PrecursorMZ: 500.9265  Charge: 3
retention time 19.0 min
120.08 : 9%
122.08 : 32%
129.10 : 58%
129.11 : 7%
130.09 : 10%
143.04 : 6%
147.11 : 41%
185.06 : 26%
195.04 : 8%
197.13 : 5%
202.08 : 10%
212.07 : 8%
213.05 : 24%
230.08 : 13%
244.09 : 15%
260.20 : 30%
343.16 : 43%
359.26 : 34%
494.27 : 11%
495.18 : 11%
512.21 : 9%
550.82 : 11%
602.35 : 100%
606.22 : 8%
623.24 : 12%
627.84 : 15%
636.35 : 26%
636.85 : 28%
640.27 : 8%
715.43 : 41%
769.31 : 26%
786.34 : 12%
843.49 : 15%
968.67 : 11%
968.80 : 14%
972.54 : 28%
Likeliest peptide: DNGNKEQINEVIK (very high, 99%)
Formula: C62H105N19O24; Mass error: -0.2 ppm; Intensity explained: 79%; Bond coverage: 9 of 12; Species: Spironucleus salmonicida; Precursor neutral mass: 1499.758 Da; Order not shown by the fragments: D1-N2, G3-N4, N9-E10
What each peak is: y1 +K at 147.11; y2 +I at 260.20; y3 +V at 359.26; y5 +NE at 602.35; y6 +I at 715.43; y7 +Q at 843.49; y8 +E at 972.54; y9++ +K at 550.82; y11++ +GN at 636.35; b2 +DN at 230.08; b7 at 786.34; y1-H2O at 129.10; y1-NH3 at 130.09; y11-NH3++ at 627.84; b2-H2O at 212.07; b2-NH3 at 213.05; b5-NH3 at 512.21; b6-H2O at 640.27; b7-NH3 at 769.31; a2 at 202.08; int(NE) at 244.09; int(NEV) at 343.16; y11++ isotope at 636.85

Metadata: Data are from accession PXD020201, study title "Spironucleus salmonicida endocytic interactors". The sample is from Spironucleus salmonicida. Recorded for this sample: extract: native anti-HA co-immunoprecipitation eluate. Enzymatic digestion was performed using trypsin. Spectra were acquired on Orbitrap Fusion Lumos.